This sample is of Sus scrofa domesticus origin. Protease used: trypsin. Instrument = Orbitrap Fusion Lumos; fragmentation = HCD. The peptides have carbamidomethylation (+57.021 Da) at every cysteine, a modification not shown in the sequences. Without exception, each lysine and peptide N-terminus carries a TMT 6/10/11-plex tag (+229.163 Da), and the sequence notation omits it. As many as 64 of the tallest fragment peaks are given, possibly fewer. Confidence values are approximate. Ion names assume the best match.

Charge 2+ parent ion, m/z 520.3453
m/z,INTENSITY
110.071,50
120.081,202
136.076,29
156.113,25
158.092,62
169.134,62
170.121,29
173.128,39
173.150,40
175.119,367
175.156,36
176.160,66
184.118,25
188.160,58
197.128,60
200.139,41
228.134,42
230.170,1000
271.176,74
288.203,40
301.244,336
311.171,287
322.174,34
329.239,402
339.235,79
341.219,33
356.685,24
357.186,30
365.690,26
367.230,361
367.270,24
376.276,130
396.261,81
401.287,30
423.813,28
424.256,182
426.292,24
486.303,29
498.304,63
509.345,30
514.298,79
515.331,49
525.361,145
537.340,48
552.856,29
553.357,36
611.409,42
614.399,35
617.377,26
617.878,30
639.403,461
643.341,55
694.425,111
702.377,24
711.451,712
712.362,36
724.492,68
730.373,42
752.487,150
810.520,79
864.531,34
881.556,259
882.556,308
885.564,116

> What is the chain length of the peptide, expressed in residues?
Its length is 7 residues.

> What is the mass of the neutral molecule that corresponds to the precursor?
By the relation M = (m/z − 1.00728) × 2, M is 1038.676 Da.

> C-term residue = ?
It is arginine (R).

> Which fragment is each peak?
175.12 = y1, 288.20 = y2, 401.29 = y3, 515.33 = y4, 614.40 = y5, 711.45 = y6, 329.24 = b1, 426.29 = b2, 525.36 = b3, 639.40 = b4, 752.49 = b5, 158.09 = y1-NH3, 271.18 = y2-NH3, 498.30 = y4-NH3, 694.43 = y6-NH3, 301.24 = a1, 611.41 = a4, 724.49 = a5, 169.13 = PV-CO internal, 197.13 = PV internal, 200.14 = NL-CO internal, 228.13 = NL internal, 311.17 = PVN internal, 341.22 = NLL internal, 424.26 = PVNL internal, 537.34 = PVNLL internal, 230.17 = cleaved tag

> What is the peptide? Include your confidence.
VPVNLLR, 0.99

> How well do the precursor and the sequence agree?
Against the calculated m/z of 520.3449, the error is +0.8 ppm.

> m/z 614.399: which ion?
It is y5 at m/z 614.399: the last 5 residues (VNLLR), charge 1+.